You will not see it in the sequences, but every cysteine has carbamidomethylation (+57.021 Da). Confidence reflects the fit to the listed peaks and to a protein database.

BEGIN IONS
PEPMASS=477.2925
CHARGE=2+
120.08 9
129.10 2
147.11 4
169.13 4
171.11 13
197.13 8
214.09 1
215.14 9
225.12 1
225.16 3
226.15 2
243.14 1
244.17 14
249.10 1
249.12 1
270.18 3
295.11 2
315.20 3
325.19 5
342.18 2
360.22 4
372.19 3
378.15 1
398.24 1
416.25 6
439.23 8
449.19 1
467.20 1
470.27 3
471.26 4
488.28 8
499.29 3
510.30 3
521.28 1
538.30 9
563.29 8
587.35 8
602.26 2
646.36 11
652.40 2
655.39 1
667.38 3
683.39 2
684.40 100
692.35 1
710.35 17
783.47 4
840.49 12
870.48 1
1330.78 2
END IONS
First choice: IGVPVQNVK
Confidence in the match: 0.99
Chemical formula: C43H76N12O12; Calculated monoisotopic mass: 952.5706 Da; Precursor mass error: -0.1 ppm; Explained intensity: 63%; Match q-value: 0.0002; Measured neutral mass: 952.570 Da; Residues the ladder does not order: N7-V8
Interpreted peaks: 129.10 is y1-18, 147.11 is y1, 169.13 is int(VP-28), 171.11 is b2, 197.13 is int(VP), 270.18 is b3, 325.19 is int(PVQ), 342.18 is int(VQN), 360.22 is y3, 439.23 is int(PVQN), 470.27 is y4-18, 471.26 is y4-17, 488.28 is y4, 538.30 is int(PVQNV), 587.35 is y5, 667.38 is y6-17, 684.40 is y6, 783.47 is y7, 840.49 is y8

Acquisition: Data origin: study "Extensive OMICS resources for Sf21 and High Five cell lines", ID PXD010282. Organisms in this study: Spodoptera frugiperda and Trichoplusia ni. Protein cleavage by trypsin. The peak lists were processed by MaxQuant, which moves fragments of known charge to their 1+ m/z.